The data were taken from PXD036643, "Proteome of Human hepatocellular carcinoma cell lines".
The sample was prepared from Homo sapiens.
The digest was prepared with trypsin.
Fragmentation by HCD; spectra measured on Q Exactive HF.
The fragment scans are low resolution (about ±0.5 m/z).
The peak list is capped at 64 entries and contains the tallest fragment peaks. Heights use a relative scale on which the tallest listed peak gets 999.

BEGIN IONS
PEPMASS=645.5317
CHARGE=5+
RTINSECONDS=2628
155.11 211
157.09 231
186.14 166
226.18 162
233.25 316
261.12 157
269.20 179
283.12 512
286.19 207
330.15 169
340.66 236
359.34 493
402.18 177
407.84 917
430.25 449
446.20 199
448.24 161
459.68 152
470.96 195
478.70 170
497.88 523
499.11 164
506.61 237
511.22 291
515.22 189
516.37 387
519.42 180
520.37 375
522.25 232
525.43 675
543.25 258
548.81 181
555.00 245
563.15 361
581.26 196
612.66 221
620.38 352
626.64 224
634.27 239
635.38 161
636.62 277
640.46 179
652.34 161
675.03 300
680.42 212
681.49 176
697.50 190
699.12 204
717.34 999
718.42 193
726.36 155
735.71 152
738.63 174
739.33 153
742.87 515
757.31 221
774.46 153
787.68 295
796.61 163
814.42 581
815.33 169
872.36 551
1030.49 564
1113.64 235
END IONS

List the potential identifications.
{"ERPKPGFQVLDTTPYSHSANLAPPGPGHPR": "99%"}

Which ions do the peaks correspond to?
- y1-18, 157.09
- b2, 286.19
- y7^2, 359.34
- y8^2, 407.84
- y4-18, 448.24
- b8^2, 470.96
- b4, 511.22
- b9^2, 520.37
- y5, 563.15
- y6, 620.38
- b11^2, 634.27
- y7, 717.34
- y7+i, 718.42
- b20^3, 742.87
- y8, 814.42
- y8+i, 815.33
- b20^2, 1113.64